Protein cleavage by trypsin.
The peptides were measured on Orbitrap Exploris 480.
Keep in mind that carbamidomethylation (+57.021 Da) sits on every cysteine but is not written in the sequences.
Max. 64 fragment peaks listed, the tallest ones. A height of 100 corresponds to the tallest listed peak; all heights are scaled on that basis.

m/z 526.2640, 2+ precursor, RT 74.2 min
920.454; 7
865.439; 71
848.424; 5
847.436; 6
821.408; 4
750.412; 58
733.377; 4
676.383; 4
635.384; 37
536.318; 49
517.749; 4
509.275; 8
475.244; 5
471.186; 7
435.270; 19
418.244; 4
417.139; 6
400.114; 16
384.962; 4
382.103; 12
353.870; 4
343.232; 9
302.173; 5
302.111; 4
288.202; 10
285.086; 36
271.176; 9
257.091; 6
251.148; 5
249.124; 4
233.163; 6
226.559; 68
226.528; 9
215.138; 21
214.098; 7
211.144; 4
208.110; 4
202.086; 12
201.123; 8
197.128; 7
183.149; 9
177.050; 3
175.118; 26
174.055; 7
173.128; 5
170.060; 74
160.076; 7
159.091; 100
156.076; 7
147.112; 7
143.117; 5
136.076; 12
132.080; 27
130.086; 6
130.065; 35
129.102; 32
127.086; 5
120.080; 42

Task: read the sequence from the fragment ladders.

The precursor, m/z 526.2640 with charge state 2+, has neutral mass 1050.513 Da.

In the y series, reading runs from the C-terminus and begins at water plus a proton (19.018):
y1 175.118: +156.100 = R
y2 288.202: +113.084 = L/I
y3 435.270: +147.068 = F
y4 536.318: +101.048 = T
y5 635.384: +99.066 = V
y6 750.412: +115.028 = D
y7 865.439: +115.027 = D
End of the y ladder to MH+: 186.08 = W

b series from the N-terminal end, starting value H+ (1.007):
b2 302.111: +301.104 = a gap, perhaps D + W
b3 417.139: +115.028 = D

matched_peptide = WDDVTFLR; calculated_mass = 1050.513 Da. Telling L from I takes more than these masses.

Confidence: confident, 99%
Fragment matches: Imm-F at 120.080, Imm-W at 159.091, internal VT-CO at 173.128, y1 at 175.118, internal VT at 201.123, internal TF at 249.124, y2-NH3 at 271.176, y2 at 288.202, b2 at 302.111, b3 at 417.139, y3-NH3 at 418.244, y3 at 435.270, precursor-NH3^2 at 517.749, y4 at 536.318, y5 at 635.384, y6 at 750.412, y7-H2O at 847.436, y7 at 865.439